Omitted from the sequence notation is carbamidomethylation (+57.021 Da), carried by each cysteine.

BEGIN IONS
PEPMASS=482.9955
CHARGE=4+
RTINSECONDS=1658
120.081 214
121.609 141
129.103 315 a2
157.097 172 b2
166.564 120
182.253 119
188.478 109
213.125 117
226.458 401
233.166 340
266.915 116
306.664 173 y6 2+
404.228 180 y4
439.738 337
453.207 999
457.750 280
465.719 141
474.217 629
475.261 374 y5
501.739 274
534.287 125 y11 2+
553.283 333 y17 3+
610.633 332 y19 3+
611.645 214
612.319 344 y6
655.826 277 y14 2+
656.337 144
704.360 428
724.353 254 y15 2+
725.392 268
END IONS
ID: VGDPIHGADADGVLHAGTAR
Confidence: 0.99
PTMs: none
Elemental formula: C81H129N27O28
Precursor mass error: +1.5 ppm
Share of listed intensity explained: 35%
Bonds covered: 9 of 19
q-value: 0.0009
Neutral mass: 1927.953 Da
Order not shown by the fragments: P4-I5, G7-D9, A10-L14, G17-R20

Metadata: The sample: organism: Mycobacterium smegmatis; material: cell lysate immunoprecipitate; treatment: anti-FLAG pull-down; time: 12 h growth. The sample was digested using trypsin. The fragmentation method was HCD, and the measurements were made on orbitrap.